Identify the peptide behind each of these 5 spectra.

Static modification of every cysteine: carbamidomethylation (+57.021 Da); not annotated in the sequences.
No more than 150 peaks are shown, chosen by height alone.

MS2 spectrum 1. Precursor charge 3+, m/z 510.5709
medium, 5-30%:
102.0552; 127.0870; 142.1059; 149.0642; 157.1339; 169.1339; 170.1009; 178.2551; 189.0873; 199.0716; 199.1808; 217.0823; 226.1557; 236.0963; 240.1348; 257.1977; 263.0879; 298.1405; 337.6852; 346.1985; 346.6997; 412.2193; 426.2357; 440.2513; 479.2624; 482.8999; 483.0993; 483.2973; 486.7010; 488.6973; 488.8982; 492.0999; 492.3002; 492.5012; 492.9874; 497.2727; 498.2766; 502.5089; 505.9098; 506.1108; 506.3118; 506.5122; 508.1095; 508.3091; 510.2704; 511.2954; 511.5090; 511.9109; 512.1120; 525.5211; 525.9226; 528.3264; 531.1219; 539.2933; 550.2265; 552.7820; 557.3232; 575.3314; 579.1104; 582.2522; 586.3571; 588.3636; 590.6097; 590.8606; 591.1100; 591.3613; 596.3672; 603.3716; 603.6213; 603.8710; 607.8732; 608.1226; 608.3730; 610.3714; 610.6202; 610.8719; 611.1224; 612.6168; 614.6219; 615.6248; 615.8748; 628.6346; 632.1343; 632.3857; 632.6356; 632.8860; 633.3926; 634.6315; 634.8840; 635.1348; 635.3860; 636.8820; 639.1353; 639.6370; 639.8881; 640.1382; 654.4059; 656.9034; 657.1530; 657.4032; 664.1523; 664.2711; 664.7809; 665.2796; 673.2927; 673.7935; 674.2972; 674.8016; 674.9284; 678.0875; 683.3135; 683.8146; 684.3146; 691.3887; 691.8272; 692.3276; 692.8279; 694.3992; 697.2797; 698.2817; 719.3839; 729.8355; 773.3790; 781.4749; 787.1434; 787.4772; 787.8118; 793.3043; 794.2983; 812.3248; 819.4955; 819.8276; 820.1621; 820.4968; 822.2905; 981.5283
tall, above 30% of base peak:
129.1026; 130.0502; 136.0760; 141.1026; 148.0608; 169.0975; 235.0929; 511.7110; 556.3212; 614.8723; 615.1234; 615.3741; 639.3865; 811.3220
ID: AIRTNYNDRYDE, probability 99%
Calculated mass: 1528.6906 Da | Mass error: +0.2 ppm | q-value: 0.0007 | Source protein: Large ribosomal subunit protein eL8 (RPL7A, P62424) | Location: 221-232 | Precursor neutral mass: 1528.691 Da
Marked peaks: 102.0552 E immonium, 130.0502 y1-H2O, 136.0760 Y immonium, 148.0608 y1, 149.0642 y1 isotope, 157.1339 a2, 263.0879 y2, 528.3264 a5, 539.2933 b5-NH3, 550.2265 internal-DRYD, 552.7820 b9 2+, 556.3212 b5, 557.3232 b5 isotope, 582.2522 y4, 664.7809 y10-NH3 2+, 665.2796 y10-NH3 2+ isotope, 673.2927 y10 2+, 673.7935 y10 2+ isotope, 674.2972 y10 2+ 2nd isotope, 674.8016 y10 2+ 3rd isotope, 683.3135 b11-NH3 2+, 683.8146 b11-NH3 2+ isotope, 684.3146 b11-NH3 2+ 2nd isotope, 691.3887 a6, 691.8272 b11 2+, 692.3276 b11 2+ isotope, 692.8279 b11 2+ 2nd isotope, 697.2797 y5, 698.2817 y5 isotope, 719.3839 b6, 729.8355 y11 2+, 794.2983 y6-NH3, 811.3220 y6, 812.3248 y6 isotope

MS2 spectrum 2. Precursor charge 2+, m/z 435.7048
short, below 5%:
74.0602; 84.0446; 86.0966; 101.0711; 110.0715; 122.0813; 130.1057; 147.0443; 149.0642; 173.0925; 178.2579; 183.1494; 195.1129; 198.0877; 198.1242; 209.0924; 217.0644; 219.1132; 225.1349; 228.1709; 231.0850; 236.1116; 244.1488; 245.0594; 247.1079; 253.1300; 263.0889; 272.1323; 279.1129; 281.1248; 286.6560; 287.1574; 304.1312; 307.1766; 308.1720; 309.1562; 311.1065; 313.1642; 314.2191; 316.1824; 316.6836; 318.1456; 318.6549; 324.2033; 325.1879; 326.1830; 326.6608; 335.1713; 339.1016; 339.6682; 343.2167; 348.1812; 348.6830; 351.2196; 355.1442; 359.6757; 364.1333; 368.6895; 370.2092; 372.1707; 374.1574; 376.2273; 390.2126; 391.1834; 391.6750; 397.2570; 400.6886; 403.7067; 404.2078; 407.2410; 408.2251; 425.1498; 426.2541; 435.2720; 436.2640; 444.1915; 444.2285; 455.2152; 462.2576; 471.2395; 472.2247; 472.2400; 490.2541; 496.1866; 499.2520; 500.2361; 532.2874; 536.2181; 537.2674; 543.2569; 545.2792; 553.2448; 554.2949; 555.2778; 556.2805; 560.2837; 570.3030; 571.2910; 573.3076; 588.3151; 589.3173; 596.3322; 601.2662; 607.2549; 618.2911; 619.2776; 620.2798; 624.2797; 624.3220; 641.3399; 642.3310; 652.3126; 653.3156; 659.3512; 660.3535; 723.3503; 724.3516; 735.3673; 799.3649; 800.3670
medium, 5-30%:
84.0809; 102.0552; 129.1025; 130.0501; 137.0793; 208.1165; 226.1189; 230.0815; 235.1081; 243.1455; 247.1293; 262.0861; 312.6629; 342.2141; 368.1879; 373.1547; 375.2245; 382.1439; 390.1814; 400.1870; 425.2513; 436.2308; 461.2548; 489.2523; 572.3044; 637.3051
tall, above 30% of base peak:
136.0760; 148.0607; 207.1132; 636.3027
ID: AYM(ox)NKVE, probability 99%
Calculated mass: 869.3953 Da | Mass error: -0.3 ppm | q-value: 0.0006 | Precursor neutral mass: 869.395 Da
Marked peaks: 84.0446 E-H2O immonium, 84.0809 K-NH3 immonium, 102.0552 E immonium, 130.0501 y1-H2O, 136.0760 Y immonium, 137.0793 Y immonium isotope, 148.0607 y1, 149.0642 y1 isotope, 207.1132 a2, 208.1165 a2 isotope, 228.1709 internal-KV, 235.1081 b2, 236.1116 b2 isotope, 243.1455 internal-NK, 244.1488 internal-NK isotope, 247.1293 y2, 262.0861 internal-M(ox)N, 263.0889 internal-M(ox)N isotope, 286.6560 y5-CH4SO 2+, 287.1574 y5-CH4SO 2+ isotope, 304.1312 b5-NH3 2+, 311.1065 internal-YM(ox), 318.1456 b3-CH4SO, 318.6549 y5 2+, 342.2141 internal-NKV, 343.2167 internal-NKV isotope, 364.1333 b3-H2O, 368.1879 y6-CH4SO 2+, 368.6895 y6-CH4SO 2+ isotope, 375.2245 y3, 376.2273 y3 isotope, 382.1439 b3, 390.1814 internal-M(ox)NK, 391.1834 internal-M(ox)NK isotope, 391.6750 y6-NH3 2+, 400.1870 y6 2+, 400.6886 y6 2+ isotope, 403.7067 prec-CH4SO 2+, 404.2078 prec-CH4SO 2+ isotope, 425.1498 internal-YM(ox)N, 489.2523 internal-M(ox)NKV, 490.2541 internal-M(ox)NKV isotope, 496.1866 b4, 553.2448 internal-YM(ox)NK, 560.2837 b5-CH4SO, 572.3044 y5-CH4SO, 573.3076 y5-CH4SO isotope, 607.2549 b5-NH3, 618.2911 y5-H2O, 619.2776 y5-NH3, 620.2798 y5-NH3 isotope, 624.2797 b5, 636.3027 y5, 637.3051 y5 isotope, 659.3512 b6-CH4SO, 660.3535 b6-CH4SO isotope, 723.3503 b6, 724.3516 b6 isotope, 735.3673 y6-CH4SO, 799.3649 y6, 800.3670 y6 isotope

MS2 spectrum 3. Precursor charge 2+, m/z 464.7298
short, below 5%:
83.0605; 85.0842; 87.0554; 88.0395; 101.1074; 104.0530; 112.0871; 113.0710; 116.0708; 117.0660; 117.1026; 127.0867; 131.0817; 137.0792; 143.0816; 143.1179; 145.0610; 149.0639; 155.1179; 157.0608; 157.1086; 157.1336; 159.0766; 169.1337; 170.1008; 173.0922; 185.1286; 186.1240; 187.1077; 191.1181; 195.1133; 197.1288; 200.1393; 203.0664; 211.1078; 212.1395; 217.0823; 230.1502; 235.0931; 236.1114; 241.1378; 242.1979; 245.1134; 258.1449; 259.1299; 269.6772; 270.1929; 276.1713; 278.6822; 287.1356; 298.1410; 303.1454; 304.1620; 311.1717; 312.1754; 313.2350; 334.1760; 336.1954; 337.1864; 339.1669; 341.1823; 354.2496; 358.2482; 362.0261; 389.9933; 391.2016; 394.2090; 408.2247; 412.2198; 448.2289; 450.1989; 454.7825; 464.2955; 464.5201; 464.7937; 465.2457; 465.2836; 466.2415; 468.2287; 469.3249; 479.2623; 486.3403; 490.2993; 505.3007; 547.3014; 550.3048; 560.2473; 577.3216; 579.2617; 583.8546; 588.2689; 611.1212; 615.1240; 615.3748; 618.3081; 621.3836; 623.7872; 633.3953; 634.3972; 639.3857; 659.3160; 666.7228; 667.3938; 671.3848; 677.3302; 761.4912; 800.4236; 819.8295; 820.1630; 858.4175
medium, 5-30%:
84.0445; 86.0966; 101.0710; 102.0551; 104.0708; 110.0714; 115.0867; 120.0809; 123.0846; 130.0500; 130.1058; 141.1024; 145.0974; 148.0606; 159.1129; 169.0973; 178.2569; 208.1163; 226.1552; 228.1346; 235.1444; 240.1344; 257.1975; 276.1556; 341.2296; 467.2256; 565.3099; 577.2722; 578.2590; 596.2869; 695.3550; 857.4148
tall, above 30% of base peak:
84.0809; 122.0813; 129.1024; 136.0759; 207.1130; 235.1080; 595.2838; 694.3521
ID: AYVQYRE, probability 99%
Calculated mass: 927.4450 Da | Mass error: +0.0 ppm | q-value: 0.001 | Source protein: A-kinase anchor protein 17A (AKAP17A, Q02040) | Location: 217-223 | Precursor neutral mass: 927.445 Da
Marked peaks: 84.0445 E-H2O immonium, 101.0710 Q immonium, 102.0551 E immonium, 112.0871 R-NH3 immonium, 130.0500 y1-H2O, 136.0759 Y immonium, 137.0792 Y immonium isotope, 148.0606 y1, 149.0639 y1 isotope, 200.1393 internal-VQ-CO, 207.1130 a2, 208.1163 a2 isotope, 228.1346 internal-VQ, 235.1080 b2, 236.1114 b2 isotope, 287.1356 y2-NH3, 304.1620 y2, 334.1760 b3, 339.1669 y5-NH3 2+, 391.2016 b6 2+, 448.2289 internal-QYR, 450.1989 y3-NH3, 467.2256 y3, 468.2287 y3 isotope, 547.3014 internal-VQYR, 577.2722 y4-H2O, 578.2590 y4-NH3, 579.2617 y4-NH3 isotope, 595.2838 y4, 596.2869 y4 isotope, 677.3302 y5-NH3, 694.3521 y5, 695.3550 y5 isotope, 857.4148 y6, 858.4175 y6 isotope

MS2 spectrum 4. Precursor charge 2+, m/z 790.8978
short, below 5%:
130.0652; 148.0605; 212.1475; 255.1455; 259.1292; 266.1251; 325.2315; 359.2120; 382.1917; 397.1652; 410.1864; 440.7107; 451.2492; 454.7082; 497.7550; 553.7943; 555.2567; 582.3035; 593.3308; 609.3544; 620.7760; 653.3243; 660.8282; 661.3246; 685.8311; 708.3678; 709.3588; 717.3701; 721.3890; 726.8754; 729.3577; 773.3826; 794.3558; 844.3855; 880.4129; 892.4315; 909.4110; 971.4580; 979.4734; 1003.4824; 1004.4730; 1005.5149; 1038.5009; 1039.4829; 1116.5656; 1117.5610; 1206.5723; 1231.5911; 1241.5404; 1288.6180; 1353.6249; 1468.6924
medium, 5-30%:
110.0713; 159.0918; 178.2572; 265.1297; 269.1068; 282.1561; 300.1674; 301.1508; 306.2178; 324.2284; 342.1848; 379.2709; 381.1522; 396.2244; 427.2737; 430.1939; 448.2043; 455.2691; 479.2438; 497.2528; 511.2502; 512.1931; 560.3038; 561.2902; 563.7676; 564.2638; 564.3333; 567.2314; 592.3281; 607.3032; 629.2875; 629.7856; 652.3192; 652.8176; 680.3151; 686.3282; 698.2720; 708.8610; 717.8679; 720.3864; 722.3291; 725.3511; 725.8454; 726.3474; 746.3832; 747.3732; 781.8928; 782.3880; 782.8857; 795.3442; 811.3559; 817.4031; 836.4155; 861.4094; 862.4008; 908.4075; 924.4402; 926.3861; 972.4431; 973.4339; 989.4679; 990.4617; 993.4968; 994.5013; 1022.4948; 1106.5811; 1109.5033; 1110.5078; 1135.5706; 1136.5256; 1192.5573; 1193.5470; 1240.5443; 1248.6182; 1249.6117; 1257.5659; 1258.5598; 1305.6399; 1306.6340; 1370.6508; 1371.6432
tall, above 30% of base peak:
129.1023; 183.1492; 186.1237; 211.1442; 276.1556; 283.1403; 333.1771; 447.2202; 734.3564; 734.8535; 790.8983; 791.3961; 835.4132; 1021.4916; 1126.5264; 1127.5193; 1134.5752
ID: LPIMHQDWLNGKE, probability 99%
Calculated mass: 1579.7817 Da | Mass error: -0.4 ppm | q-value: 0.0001 | Precursor neutral mass: 1579.781 Da
Marked peaks: 110.0713 H immonium, 148.0605 y1, 159.0918 W immonium, 183.1492 a2, 186.1237 internal-GK, 211.1442 b2, 212.1475 b2 isotope, 259.1292 y2-NH3, 266.1251 internal-HQ, 269.1068 internal-MH, 276.1556 y2, 300.1674 internal-NGK, 306.2178 b3-H2O, 324.2284 b3, 325.2315 b3 isotope, 333.1771 y3, 342.1848 internal-PIM, 381.1522 internal-HQD, 382.1917 internal-IMH, 397.1652 internal-MHQ, 427.2737 a4, 430.1939 y4-NH3, 447.2202 y4, 455.2691 b4, 479.2438 internal-PIMH, 511.2502 b8 2+, 512.1931 internal-MHQD, 555.2567 y9-NH3 2+, 560.3038 y5, 563.7676 y9 2+, 564.2638 y9 2+ isotope, 564.3333 a5, 567.2314 internal-HQDW, 592.3281 b5, 593.3308 b5 isotope, 607.3032 internal-PIMHQ, 620.7760 y10-NH3 2+, 629.2875 y10 2+, 629.7856 y10 2+ isotope, 685.8311 y11 2+, 686.3282 y11 2+ isotope, 708.3678 b12-H2O 2+, 708.8610 b12-NH3 2+, 709.3588 b12-NH3 2+ isotope, 717.3701 b12 2+, 717.8679 b12 2+ isotope, 720.3864 b6, 721.3890 b6 isotope, 722.3291 internal-PIMHQD, 725.3511 y12-H2O 2+, 725.8454 y12-NH3 2+, 726.3474 y12-NH3 2+ isotope, 729.3577 y6-NH3, 734.3564 y12 2+, 734.8535 y12 2+ isotope, 746.3832 y6, 781.8928 prec-H2O 2+, 782.3880 prec-NH3 2+, 782.8857 prec-NH3 2+ isotope, 790.8983 prec 2+, 791.3961 prec 2+ isotope, 817.4031 b7-H2O, 835.4132 b7, 836.4155 b7 isotope, 844.3855 y7-NH3, 861.4094 y7, 971.4580 y8-H2O, 972.4431 y8-NH3, 989.4679 y8, 993.4968 a8, 994.5013 a8 isotope, 1003.4824 b8-H2O, 1004.4730 b8-NH3, 1021.4916 b8, 1022.4948 b8 isotope, 1106.5811 a9, 1109.5033 y9-NH3, 1110.5078 y9-NH3 isotope, 1116.5656 b9-H2O, 1117.5610 b9-H2O isotope, 1126.5264 y9, 1134.5752 b9, 1135.5706 b9 isotope, 1231.5911 b10-NH3, 1240.5443 y10-NH3, 1241.5404 y10-NH3 isotope, 1248.6182 b10, 1249.6117 b10 isotope, 1257.5659 y10, 1258.5598 y10 isotope, 1288.6180 b11-NH3, 1305.6399 b11, 1306.6340 b11 isotope, 1353.6249 y11-NH3, 1370.6508 y11, 1371.6432 y11 isotope

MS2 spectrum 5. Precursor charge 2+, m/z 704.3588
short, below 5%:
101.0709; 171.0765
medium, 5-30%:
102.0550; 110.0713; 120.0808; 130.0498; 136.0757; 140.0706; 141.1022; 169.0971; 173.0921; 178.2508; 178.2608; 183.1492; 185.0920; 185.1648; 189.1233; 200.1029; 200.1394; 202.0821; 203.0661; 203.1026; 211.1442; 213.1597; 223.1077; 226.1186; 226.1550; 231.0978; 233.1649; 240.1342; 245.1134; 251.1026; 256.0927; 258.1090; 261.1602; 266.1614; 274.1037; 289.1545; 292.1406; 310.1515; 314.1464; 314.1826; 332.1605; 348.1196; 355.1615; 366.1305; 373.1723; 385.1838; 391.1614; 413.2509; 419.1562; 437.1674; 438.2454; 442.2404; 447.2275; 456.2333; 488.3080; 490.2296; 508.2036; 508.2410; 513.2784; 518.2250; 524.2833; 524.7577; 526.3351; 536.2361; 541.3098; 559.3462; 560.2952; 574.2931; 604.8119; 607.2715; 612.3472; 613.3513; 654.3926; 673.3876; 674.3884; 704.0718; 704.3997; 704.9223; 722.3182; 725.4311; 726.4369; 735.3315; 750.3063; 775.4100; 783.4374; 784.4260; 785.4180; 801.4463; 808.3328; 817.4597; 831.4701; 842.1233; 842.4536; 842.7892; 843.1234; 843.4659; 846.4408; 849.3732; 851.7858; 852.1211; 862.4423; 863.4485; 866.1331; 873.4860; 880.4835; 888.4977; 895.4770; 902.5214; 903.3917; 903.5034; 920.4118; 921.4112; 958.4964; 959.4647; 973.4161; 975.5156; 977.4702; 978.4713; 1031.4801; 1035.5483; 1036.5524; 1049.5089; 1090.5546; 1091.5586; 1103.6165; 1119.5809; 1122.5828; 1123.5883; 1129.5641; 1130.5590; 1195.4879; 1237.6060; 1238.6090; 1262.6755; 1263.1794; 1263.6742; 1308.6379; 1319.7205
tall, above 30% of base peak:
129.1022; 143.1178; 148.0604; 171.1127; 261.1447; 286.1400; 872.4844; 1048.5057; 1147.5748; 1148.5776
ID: VADSYAQNAKVIE, probability 99%
Calculated mass: 1406.7042 Da | Mass error: -0.8 ppm | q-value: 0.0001 | Source protein: STING ER exit protein (STEEP1, Q9H5V9) | Location: 174-186 | Precursor neutral mass: 1406.703 Da
Marked peaks: 101.0709 Q immonium, 102.0550 E immonium, 130.0498 y1-H2O, 136.0757 Y immonium, 143.1178 a2, 148.0604 y1, 171.1127 b2, 185.1648 internal-VI-CO, 200.1029 internal-AQ, 200.1394 internal-AK, 203.0661 internal-DS, 213.1597 internal-VI, 223.1077 internal-SY-CO, 251.1026 internal-SY, 256.0927 internal-ADS-H2O, 261.1447 y2, 274.1037 internal-ADS, 286.1400 b3, 314.1464 internal-AQN, 314.1826 internal-NAK, 348.1196 internal-DSY-H2O, 355.1615 b4-H2O, 366.1305 internal-DSY, 373.1723 b4, 385.1838 internal-AQNA, 413.2509 internal-NAKV, 437.1674 internal-ADSY, 442.2404 internal-QNAK, 488.3080 y4, 508.2410 a5, 518.2250 b5-H2O, 524.7577 b10 2+, 536.2361 b5, 559.3462 y5, 574.2931 b11 2+, 607.2715 b6, 673.3876 y6, 674.3884 y6 isotope, 735.3315 b7, 783.4374 y7-H2O, 784.4260 y7-NH3, 801.4463 y7, 849.3732 b8, 872.4844 y8, 873.4860 y8 isotope, 903.3917 b9-NH3, 920.4118 b9, 921.4112 b9 isotope, 1031.4801 b10-NH3, 1035.5483 y9, 1036.5524 y9 isotope, 1048.5057 b10, 1049.5089 b10 isotope, 1119.5809 a11, 1122.5828 y10, 1123.5883 y10 isotope, 1129.5641 b11-H2O, 1130.5590 b11-H2O isotope, 1147.5748 b11, 1148.5776 b11 isotope, 1237.6060 y11, 1238.6090 y11 isotope, 1308.6379 y12

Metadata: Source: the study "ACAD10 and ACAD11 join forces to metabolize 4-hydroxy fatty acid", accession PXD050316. The sample material stems from Homo sapiens. The study examines how ACAD10 and ACAD11 metabolize 4-hydroxy fatty acids and how ACAD10 is internally cleaved during maturation. This dataset contains proteomic analysis of HA-tagged ACAD10 pulled down from HepG2 cells, used to map the internal cleavage site of ACAD10 by searching with trypsin or GluC (semi-specific) digestion settings. Recorded for this sample: material: cell lysate affinity pull-down; extract: anti-HA pull-down. The proteins had been digested by Glu-C. The instrument was Orbitrap Fusion Lumos, and the fragmentation method was HCD.